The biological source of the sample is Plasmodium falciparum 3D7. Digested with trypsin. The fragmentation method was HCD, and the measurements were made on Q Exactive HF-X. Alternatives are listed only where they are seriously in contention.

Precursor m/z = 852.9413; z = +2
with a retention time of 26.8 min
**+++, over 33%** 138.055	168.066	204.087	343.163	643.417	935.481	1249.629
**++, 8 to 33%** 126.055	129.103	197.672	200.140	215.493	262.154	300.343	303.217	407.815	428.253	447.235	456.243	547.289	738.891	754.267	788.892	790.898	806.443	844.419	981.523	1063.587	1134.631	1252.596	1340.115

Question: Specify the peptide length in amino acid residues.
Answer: 15 residues long.

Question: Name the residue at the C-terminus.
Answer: Lysine [K].

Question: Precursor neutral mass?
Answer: Multiplying (m/z − 1.00728) by 2 gives a neutral mass of 1703.868 Da.

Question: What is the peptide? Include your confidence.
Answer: {"LDNIDAKETSTVDRK": "firm"}

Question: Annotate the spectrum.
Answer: 303.217 y2, 806.443 y7, 935.481 y8, 1063.587 y9, 1134.631 y10, 1249.629 y11, 738.891 y13 2+, 343.163 b3, 456.243 b4, 129.103 y1-H2O, 428.253 a4, 844.419 parent-NH3 2+

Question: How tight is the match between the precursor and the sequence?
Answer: Against the calculated m/z of 852.9418, the error is -0.6 ppm.

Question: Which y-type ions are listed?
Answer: y2, y7, y8, y9, y10, y11 and y13.